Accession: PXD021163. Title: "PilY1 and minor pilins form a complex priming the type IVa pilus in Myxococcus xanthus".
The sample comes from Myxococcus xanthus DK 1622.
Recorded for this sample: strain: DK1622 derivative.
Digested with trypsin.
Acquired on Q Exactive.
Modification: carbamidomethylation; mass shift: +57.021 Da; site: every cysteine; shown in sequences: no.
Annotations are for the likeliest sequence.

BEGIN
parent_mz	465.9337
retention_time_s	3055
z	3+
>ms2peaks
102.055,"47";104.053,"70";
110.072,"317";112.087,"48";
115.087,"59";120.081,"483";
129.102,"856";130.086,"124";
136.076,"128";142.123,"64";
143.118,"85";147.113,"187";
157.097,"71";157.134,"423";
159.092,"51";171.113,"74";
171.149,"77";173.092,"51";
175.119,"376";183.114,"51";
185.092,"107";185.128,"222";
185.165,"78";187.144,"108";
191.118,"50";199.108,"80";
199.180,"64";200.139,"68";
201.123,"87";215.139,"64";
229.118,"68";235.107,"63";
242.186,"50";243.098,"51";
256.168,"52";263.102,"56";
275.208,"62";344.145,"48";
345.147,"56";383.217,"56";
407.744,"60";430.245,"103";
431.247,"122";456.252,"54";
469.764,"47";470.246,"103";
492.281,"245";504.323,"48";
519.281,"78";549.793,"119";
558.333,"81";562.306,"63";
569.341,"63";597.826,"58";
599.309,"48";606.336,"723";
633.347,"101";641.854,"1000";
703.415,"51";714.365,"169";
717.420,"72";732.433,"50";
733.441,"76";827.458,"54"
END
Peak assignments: y1 = 175.119; y3 = 383.217; y4 = 470.246; y6 = 714.365; y7 = 827.458; y8++ = 492.281; y9++ = 549.793; y10++ = 606.336; y11++ = 641.854; b2 = 185.128; b5 = 569.341; y5-H2O = 599.309; y10-NH3++ = 597.826; y11-NH3++ = 633.347; a2 = 157.134; int(LD-CO) = 201.123; int(LD) = 229.118; int(FS) = 235.107; imm(H) = 110.072; imm(R-NH3) = 112.087; imm(F) = 120.081
Interpretation: IALDRLPFSHAR
P(correct): 0.99
Other contenders: none found
Modified residues: none
Elemental formula: C63H102N20O16
Theoretical neutral mass: 1394.7783 Da
Share of listed intensity explained: 55%
Bond coverage: 9 of 11
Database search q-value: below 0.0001
Protein: Peptide chain release factor 3 (prfC, Q1CZP6)
Position in protein: 463-474
Measured neutral mass: 1394.779 Da